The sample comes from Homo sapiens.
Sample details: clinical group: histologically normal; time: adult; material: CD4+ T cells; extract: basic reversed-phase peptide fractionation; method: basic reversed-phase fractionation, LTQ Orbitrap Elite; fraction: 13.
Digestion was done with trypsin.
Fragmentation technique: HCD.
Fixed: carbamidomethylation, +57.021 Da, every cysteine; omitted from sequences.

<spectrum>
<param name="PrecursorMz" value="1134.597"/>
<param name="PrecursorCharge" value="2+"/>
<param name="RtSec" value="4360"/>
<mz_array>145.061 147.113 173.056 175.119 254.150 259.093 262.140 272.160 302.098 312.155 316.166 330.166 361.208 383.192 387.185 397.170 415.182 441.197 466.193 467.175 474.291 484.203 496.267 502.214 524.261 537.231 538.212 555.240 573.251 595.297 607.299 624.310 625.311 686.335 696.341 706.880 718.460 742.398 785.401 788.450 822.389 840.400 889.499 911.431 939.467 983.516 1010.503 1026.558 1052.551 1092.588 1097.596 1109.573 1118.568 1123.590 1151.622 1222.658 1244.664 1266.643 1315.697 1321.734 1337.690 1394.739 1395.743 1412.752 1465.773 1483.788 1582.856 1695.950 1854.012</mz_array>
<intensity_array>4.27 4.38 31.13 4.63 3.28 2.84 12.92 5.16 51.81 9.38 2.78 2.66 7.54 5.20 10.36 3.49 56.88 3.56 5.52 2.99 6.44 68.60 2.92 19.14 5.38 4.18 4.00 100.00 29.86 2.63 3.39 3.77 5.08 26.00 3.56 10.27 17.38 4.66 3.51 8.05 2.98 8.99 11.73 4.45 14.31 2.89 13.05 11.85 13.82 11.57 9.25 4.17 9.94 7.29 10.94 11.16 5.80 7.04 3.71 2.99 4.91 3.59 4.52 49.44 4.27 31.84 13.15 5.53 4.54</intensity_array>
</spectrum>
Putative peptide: (carb)-EELSALVAPAFAHTSQVLVDK
Reliability: confident
Mods: carbamylation on the N-terminus | Elemental formula: C101H162N26O33 | Theoretical neutral mass: 2267.1798 Da | Protein's organism: Homo sapiens
What each peak is: y1+ at 147.113, y2+ at 262.140, y3+ at 361.208, y4+ at 474.291, y7+ at 788.450, y8+ at 889.499, y9+ at 1026.558, y10+ at 1097.596, y11+ at 1244.664, y12+ at 1315.697, y13+ at 1412.752, y13++ at 706.880, y14+ at 1483.788, y14++ at 742.398, y15+ at 1582.856, y16+ at 1695.950, y18+ at 1854.012, b1+ at 173.056, b2+ at 302.098, b3+ at 415.182, b4+ at 502.214, b5+ at 573.251, b6+ at 686.335, b7+ at 785.401, y13-H2O+ at 1394.739, y14-H2O+ at 1465.773, b3-H2O+ at 397.170, b4-H2O+ at 484.203, b5-H2O+ at 555.240, a1+ at 145.061, a3+ at 387.185, internal LSA-H2O at 254.150, internal LSA at 272.160, internal ELS-H2O at 312.155, internal PAF at 316.166, internal ELS at 330.166, internal PAFAH at 524.261, internal PAFAHT at 625.311, y13-H2O+ isotope at 1395.743